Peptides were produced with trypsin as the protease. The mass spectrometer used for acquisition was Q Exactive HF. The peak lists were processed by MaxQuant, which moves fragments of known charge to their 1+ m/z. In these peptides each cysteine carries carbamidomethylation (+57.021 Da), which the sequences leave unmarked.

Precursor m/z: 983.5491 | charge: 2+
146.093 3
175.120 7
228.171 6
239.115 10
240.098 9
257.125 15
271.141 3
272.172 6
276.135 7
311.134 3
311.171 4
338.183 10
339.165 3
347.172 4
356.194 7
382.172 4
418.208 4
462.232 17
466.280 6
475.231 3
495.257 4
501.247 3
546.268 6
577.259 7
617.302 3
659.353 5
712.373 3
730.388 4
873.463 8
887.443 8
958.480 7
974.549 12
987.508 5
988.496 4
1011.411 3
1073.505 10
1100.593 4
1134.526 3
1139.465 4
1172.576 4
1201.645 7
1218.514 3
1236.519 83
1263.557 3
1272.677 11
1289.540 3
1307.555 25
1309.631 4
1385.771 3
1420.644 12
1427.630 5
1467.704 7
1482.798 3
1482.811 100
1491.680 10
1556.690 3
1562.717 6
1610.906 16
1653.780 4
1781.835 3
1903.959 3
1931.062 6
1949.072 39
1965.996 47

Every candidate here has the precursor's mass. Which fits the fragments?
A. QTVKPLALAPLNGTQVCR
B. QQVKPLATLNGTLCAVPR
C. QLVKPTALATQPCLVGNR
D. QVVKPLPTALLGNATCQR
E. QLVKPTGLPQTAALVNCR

Answer B: QQVKPLATLNGTLCAVPR. Matched ions (b and y): 1 for A, 12 for B, 1 for C, 1 for D and 1 for E.

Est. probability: 0.99
Annotated peaks: 175.12 is y1 | 239.12 is b2-H2O | 240.10 is b2-NH3 | 257.13 is b2 | 272.17 is y2 | 338.18 is b3-H2O | 339.17 is b3-NH3 | 356.19 is b3 | 466.28 is b4-H2O | 873.46 is y8 | 974.55 is prec-H2O²⁺ | 987.51 is y9 | 1100.59 is y10 | 1201.65 is y11 | 1272.68 is y12 | 1385.77 is y13 | 1482.81 is y14 | 1610.91 is y15